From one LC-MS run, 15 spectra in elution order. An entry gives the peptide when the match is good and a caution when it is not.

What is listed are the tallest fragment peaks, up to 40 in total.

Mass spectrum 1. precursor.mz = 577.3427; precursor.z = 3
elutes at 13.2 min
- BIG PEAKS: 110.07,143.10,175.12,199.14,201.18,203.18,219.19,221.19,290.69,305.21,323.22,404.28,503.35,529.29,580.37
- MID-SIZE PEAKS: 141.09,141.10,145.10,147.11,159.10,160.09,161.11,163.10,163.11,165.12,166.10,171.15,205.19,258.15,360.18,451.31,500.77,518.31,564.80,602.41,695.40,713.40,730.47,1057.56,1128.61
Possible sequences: {"(+304.21)-VVVARGGQIELER": "about even, 40%"}
Annotation: b1 (404.28), b2 (503.35), y1 (175.12), whole tag (305.21), y9++ (529.29), b3 (602.41), y9 (1057.56), y10++ (564.80), y10 (1128.61)

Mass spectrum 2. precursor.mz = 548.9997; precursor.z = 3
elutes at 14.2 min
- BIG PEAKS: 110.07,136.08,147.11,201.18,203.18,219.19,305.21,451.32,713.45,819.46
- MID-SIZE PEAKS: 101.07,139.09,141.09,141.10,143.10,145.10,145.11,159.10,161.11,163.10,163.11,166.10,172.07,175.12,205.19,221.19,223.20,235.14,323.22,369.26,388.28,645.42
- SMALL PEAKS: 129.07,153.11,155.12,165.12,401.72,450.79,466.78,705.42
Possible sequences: {"K(+304.21)SGAGNIYVK(+304.21)": "about even, 40%", "(+304.21)-KSGAGNIYVK(+304.21)": "less likely, 15%"}
Same sequence; the site is what is uncertain.
Annotation under the best match: y1 (451.32), immonium Y (136.08), b6 (819.46), whole tag (305.21), y3 (713.45), b6-NH3++ (401.72), b5 (705.42), b7++ (466.78)

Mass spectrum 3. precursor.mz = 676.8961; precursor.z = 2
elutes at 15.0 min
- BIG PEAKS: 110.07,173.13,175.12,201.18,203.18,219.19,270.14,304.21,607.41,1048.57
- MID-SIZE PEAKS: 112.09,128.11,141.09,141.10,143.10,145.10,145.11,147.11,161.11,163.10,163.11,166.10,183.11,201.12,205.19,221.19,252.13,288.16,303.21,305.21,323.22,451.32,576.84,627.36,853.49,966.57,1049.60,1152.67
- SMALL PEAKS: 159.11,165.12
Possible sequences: {"VTSVLMDK(+304.21)R": "almost certain, 99%"}
Mods: an iTRAQ 8-plex tag on K8; Monoisotopic mass: 1351.7800 Da; Residues whose order the peaks leave open: M6-D7
Annotation: b3-H2O (270.14), y1 (175.12), y2 (607.41), a2 (173.13), b2-H2O (183.11), y7 (1152.67), y5 (966.57), b2 (201.12), whole tag (305.21), y4 (853.49), immonium R-NH3 (112.09), y8++ (627.36), y7++ (576.84), b3 (288.16)

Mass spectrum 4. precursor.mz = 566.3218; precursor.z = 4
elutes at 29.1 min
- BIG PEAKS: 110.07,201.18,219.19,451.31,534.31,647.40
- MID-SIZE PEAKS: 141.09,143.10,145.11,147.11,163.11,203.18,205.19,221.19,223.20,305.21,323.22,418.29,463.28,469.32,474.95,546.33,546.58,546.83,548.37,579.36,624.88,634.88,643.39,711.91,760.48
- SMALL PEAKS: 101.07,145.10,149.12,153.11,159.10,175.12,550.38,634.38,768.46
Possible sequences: {"(+304.21)-QTLLAFLSGADGYAPK(+304.21) with an M+2 precursor": "about even, 60%"}
Annotation: b2 (534.31), b3 (647.40), y1 (451.31), b4 (760.48), whole tag (305.21), immonium Q (101.07)

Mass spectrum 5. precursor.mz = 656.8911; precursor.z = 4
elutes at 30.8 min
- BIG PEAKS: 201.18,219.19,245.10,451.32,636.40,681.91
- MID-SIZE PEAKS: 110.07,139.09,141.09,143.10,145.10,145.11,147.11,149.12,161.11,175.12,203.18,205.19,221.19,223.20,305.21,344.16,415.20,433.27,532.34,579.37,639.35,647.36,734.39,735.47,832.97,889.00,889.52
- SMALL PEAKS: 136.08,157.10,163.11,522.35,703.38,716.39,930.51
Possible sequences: {"(+304.21)-GAVDNPVK(+304.21)PM(+15.99)AAIVGGAK(+304.21) with an M+1 precursor": "more likely than not, 80%"}
Annotation: y4 (636.40), y1 (451.32), b4 (647.36), y3 (579.37), b2 (433.27), b3 (532.34), y2 (522.35)

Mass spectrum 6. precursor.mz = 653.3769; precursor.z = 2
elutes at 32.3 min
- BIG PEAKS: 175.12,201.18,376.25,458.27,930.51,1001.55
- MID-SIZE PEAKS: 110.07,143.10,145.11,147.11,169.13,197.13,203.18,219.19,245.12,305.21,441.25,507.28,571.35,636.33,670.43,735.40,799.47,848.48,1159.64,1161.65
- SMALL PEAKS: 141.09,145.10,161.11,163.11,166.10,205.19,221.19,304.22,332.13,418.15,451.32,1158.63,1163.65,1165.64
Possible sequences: {"(+304.21)-AMEVIPVSR": "almost certain, 99%"}
Mods: an iTRAQ 8-plex tag on the N-terminus; Monoisotopic mass: 1304.7429 Da; Cleavage: one end was not made by the enzyme; Residues whose order the peaks leave open: P6-S8
Annotation: b1 (376.25), y8 (930.51), y1 (175.12), y4 (458.27), b4 (735.40), y4-NH3 (441.25), b3 (636.33), y6 (670.43), y7 (799.47), y2-NH3 (245.12), b5 (848.48), PV-CO internal (169.13), y5 (571.35), b2 (507.28), whole tag (305.21), PV internal (197.13)

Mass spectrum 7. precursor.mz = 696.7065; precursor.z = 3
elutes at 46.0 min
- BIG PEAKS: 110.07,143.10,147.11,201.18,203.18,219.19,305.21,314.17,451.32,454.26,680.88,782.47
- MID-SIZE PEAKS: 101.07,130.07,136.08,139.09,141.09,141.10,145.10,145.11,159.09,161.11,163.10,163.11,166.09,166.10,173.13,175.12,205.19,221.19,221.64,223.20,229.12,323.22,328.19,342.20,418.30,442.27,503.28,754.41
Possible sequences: {"(+304.21)-HADK(+304.21)WNFQSTVF": "about even, 50%"}
Annotation: immonium H (110.07), b6++ (680.88), whole tag (305.21), b1 (442.27), y1 (166.09), immonium W (159.09), b7++ (754.41), b1++ (221.64), immonium Q (101.07)

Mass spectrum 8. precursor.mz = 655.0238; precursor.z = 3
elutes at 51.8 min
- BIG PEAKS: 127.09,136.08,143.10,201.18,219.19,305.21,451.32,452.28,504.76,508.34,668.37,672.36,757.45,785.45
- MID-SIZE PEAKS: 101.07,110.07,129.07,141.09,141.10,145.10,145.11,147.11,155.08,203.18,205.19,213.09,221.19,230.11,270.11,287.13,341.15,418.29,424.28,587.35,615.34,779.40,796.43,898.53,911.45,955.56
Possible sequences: {"(+304.21)-FYGLLGPN(+0.98)QC(+57.02)GK(+304.21)": "almost certain, 98%"}
Mods: an iTRAQ 8-plex tag on the N-terminus, deamidation on N8, carbamidomethylation on C10 and an iTRAQ 8-plex tag on K12; Monoisotopic mass: 1962.0494 Da; Residues whose order the peaks leave open: none
Annotation: b3 (672.36), b4 (785.45), y2 (508.34), y3 (668.37), b1 (452.28), y1 (451.32), a4 (757.45), y6++ (504.76), immonium Y (136.08), whole tag (305.21), GP-CO internal (127.09), b5 (898.53), b2 (615.34), GP internal (155.08), y5 (911.45), PN(+0.98)Q internal (341.15), PN(+0.98) internal (213.09), b6 (955.56), a1 (424.28), y4-NH3 (779.40), y4 (796.43), a2 (587.35), GPN(+0.98) internal (270.11), immonium Q (101.07)

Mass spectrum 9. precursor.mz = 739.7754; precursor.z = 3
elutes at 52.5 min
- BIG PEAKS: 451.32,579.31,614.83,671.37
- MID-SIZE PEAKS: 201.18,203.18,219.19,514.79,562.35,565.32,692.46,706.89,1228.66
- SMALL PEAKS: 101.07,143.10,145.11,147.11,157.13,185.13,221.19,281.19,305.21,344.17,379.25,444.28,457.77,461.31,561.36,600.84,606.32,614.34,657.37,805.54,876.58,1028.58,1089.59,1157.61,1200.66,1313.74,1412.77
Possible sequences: {"(+304.21)-LAPGGGEAAEALAPRVK(+304.21) with an M+2 precursor": "more likely than not, 80%"}
Annotation: y1 (451.32), b11 (1228.66), whole tag (305.21), b10 (1157.61), b13 (1412.77), a11 (1200.66), b9 (1028.58)

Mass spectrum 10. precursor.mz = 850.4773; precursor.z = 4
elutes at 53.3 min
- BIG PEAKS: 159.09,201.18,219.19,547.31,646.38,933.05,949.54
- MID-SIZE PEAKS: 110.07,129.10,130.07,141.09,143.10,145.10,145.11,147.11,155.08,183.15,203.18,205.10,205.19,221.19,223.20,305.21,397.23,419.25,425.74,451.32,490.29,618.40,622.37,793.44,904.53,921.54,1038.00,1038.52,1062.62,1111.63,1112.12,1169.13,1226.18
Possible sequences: {"(+304.21)-QGGVESPGLFVAAYDK(+304.21)LVAEVAERQR with an M+1 precursor": "about even, 40%"}
Annotation: b4 (646.38), b3 (547.31), b2 (490.29)

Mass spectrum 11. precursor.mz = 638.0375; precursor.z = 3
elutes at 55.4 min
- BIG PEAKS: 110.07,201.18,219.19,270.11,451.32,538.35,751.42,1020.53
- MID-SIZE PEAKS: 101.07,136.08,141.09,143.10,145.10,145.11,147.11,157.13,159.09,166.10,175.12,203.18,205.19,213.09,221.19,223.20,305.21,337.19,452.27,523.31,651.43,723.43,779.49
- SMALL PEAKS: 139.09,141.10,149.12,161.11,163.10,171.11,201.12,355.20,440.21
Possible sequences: {"(+304.21)-FADIPN(+0.98)GLGAISK(+304.21)": "highly likely, 95%"}
Mods: an iTRAQ 8-plex tag on the N-terminus, deamidation on N6 and an iTRAQ 8-plex tag on K13; Monoisotopic mass: 1911.0927 Da; Residues whose order the peaks leave open: F1-A2, D3-I4, P5-G7, G9-A10
Annotation: y2 (538.35), b4 (751.42), y1 (451.32), PN(+0.98)G internal (270.11), b7 (1020.53), y3 (651.43), whole tag (305.21), y5 (779.49), a4 (723.43), b2 (523.31), PN(+0.98)GLG internal (440.21)

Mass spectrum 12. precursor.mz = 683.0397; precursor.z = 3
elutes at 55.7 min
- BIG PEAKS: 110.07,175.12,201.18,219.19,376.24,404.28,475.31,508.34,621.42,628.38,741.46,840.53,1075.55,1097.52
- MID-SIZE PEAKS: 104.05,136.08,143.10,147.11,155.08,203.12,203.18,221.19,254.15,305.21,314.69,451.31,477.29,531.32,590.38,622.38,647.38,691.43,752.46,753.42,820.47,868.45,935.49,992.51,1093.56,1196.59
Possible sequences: {"(+304.21)-VAFMDGN(+0.98)GVVMLGK(+304.21)": "highly likely, 95%"}
Mods: an iTRAQ 8-plex tag on the N-terminus, deamidation on N7 and an iTRAQ 8-plex tag on K14; Monoisotopic mass: 2046.1103 Da; Residues whose order the peaks leave open: G6-G8
Annotation: y2 (508.34), b1 (404.28), b8 (1097.52), b2 (475.31), y3 (621.42), immonium M (104.05), b3 (622.38), whole tag (305.21), b5 (868.45), y1 (451.31), y4 (752.46), b9 (1196.59), b4 (753.42)

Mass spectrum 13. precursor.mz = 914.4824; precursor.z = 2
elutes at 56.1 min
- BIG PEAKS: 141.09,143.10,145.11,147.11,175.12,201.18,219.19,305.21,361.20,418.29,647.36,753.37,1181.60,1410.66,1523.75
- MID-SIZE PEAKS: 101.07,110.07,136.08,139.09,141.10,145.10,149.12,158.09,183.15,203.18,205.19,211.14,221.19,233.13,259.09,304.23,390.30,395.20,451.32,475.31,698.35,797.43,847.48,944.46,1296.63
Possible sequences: {"(+304.21)-LGGN(+0.98)SLLDC(+57.02)VVYGR": "almost certain, 99%"}
Mods: an iTRAQ 8-plex tag on the N-terminus, deamidation on N4 and carbamidomethylation on C9; Monoisotopic mass: 1826.9503 Da; Residues whose order the peaks leave open: S5-L6, L7-D8, C9-V11, Y12-G13
Annotation: b1 (418.29), y10 (1181.60), y6 (753.37), y1 (175.12), y13 (1410.66), b4 (647.36), immonium Y (136.08), a1 (390.30), b2 (475.31), y3 (395.20), y1-NH3 (158.09), y11 (1296.63), b6 (847.48)

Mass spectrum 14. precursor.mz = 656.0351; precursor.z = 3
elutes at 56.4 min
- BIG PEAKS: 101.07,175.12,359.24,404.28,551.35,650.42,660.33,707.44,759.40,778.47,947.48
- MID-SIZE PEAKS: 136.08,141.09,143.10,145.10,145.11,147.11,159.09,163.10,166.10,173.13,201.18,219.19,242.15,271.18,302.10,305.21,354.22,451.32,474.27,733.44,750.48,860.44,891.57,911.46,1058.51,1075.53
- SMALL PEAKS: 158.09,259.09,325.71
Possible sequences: {"(+304.21)-FVVRMGGDVGLAERR": "less likely, 25%", "(+304.21)-TSN(+0.98)RQGPAAAGGAAK(+304.21)": "less likely, 15%", "(+304.21)-TSNRQ(+0.98)GPAAAGGAAK(+304.21)": "less likely, 5%"}
Annotation under the best match: b2 (551.35), y1 (175.12), b3 (650.42), whole tag (305.21), y1-NH3 (158.09)

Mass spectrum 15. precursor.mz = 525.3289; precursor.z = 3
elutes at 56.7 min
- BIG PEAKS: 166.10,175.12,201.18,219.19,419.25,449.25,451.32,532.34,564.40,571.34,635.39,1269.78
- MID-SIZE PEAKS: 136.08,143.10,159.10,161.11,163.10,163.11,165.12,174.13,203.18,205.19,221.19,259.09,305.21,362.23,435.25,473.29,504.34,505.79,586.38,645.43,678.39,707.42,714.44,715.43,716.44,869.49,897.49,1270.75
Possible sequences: {"(+304.21)-GGILTELLK(+304.21) + a sodium ion in place of a proton (+21.982 Da) (site open)": "highly likely, 90%"}
Annotation: y1 (451.32), b2 (419.25), b3 (532.34), y2 (564.40), b1 (362.23), b6 (897.49), whole tag (305.21), a3 (504.34), b4 (645.43)

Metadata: The sample derives from Prorocentrum donghaiense. The study asks how temperature changes the proteome of the marine dinoflagellate Prorocentrum donghaiense. Cultures were acclimated semi-continuously at 19, 22, 25 and 28 °C, and two biological replicates per temperature were combined in one iTRAQ 8-plex set that was fractionated before LC-MS/MS. The sample: material: cells; medium: K medium in filtered seawater (30 psu); itraq mix: 19, 22, 25 and 28 °C, two biological replicates each. The proteins underwent trypsin digestion. Fragmentation by HCD; spectra measured on Q Exactive.